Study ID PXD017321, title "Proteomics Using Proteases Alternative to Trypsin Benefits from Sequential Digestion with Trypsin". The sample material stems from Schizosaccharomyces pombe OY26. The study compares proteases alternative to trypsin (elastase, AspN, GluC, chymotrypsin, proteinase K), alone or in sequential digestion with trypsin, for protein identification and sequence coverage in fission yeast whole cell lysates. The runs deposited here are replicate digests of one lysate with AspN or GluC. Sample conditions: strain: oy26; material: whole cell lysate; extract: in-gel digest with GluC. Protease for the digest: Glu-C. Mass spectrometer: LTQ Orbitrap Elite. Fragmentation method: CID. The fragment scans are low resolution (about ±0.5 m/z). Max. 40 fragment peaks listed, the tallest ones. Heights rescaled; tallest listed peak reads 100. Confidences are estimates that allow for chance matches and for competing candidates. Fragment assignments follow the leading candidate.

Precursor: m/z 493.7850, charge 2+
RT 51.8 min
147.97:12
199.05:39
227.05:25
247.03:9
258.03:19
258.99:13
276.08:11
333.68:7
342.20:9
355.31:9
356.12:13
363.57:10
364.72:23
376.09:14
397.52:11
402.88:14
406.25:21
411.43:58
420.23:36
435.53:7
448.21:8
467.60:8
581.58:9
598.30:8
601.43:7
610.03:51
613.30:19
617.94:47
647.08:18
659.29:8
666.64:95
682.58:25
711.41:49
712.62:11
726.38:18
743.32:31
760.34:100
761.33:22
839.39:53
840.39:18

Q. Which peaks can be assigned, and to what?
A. 760.34 (y6) | 839.39 (b7) | 711.41 (b6) | 199.05 (a2) | 420.23 (b7++) | 743.32 (y6-NH3) | 227.05 (b2) | 761.33 (y6 isotope) | 258.03 (y2-H2O) | 840.39 (b7 isotope) | 356.12 (b6++) | 147.97 (y1) | 276.08 (y2) | 598.30 (b5) | 659.29 (y5)

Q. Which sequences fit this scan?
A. LITRNLQE
Reliability: high

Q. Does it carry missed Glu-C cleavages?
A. No.

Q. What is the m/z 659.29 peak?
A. The signal at m/z 659.29 is annotated y5: the last 5 residues (RNLQE), charge 1+.